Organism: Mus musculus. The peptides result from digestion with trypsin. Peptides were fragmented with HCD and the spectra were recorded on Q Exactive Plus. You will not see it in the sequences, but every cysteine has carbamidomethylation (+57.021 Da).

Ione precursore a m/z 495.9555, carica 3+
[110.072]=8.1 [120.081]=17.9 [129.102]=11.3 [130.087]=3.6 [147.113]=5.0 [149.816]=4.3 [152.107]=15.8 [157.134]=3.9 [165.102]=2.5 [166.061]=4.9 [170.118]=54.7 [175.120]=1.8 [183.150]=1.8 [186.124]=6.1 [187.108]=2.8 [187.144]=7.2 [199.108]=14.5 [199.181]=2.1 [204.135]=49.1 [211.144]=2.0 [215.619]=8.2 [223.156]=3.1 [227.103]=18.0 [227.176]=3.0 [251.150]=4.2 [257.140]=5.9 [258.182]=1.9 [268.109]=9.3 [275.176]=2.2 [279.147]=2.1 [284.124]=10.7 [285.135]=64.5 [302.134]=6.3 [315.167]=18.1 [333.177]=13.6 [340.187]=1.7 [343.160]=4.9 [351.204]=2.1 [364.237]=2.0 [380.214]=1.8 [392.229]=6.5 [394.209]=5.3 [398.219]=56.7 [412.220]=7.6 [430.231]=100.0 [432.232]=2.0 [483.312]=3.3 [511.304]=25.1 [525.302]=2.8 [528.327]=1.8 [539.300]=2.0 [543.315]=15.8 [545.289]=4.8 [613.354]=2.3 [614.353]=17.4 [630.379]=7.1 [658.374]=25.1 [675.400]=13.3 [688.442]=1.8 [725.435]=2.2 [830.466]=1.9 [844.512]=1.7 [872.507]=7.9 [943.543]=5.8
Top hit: FHILFK[hydroxyisobutyryl]ALPEGK
Probability correct: 0.90
PTMs: hydroxyisobutyrylation on K6 | Error: +3.7 ppm | Taxon: Mus musculus
Fragment annotation:
ion	m/z
imm H	110.072
imm F	120.081
y1-H2O	129.102
y1-NH3	130.087
y1	147.113
int(LP-CO)	183.150
y2-H2O	186.124
y2-NH3	187.108
int(PE-CO)	199.108
int(IL-CO)	199.181
y2	204.135
int(LP)	211.144
y4++	215.619
int(HI-CO)	223.156
int(PE)	227.103
int(IL)	227.176
int(HI)	251.150
a2	257.140
int(PEG)	284.124
b2	285.135
y3-H2O	315.167
y3	333.177
int(LPE)	340.187
int(HIL)	364.237
b3-H2O	380.214
b3	398.219
y4-H2O	412.220
y4	430.231
a4	483.312
b4	511.304
y5-H2O	525.302
y5	543.315
y6	614.353
a5	630.379
b5	658.374
a6	844.512
b6	872.507
b7	943.543